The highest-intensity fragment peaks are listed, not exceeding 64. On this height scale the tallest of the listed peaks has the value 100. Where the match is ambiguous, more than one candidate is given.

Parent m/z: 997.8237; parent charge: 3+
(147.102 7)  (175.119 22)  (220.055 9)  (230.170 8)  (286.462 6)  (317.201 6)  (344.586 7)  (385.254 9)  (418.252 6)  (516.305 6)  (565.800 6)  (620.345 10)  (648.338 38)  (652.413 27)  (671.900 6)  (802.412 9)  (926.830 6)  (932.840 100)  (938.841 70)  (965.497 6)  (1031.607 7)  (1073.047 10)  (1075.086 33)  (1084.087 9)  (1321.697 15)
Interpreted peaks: 175.119 is y1 +R | 385.254 is y3 +PI | 652.413 is y6 +PGL | 317.201 is b1 +(+229.16)-S | 418.252 is b2 +T | 648.338 is b4 +TE | 802.412 is b6 +PG | 1031.607 is y10-H3PO4 | 516.305 is y10-H3PO4++ | 620.345 is a4 | 230.170 is whole tag
Peptide call: (+229.16)-STTEPGPPGYSVS(+79.97)PPVPGRS(+79.97)PGLPIR (40%); else (+229.16)-STTEPGPPGYS(+79.97)VSPPVPGRS(+79.97)PGLPIR (20%); else (+229.16)-STTEPGPPGY(+79.97)SVSPPVPGRS(+79.97)PGLPIR (10%); else (+229.16)-STTEPGPPGYS(+79.97)VS(+79.97)PPVPGRSPGLPIR (10%); else none of these (20%)
Localization is not certain.

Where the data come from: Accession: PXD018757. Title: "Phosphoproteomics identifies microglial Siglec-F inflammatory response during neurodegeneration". The sample was sourced from Mus musculus. Sample details: method: TMT labelled, phosphopeptide enrichment, LC-MS/MS. Digestion was done with trypsin. The method of fragmentation was HCD.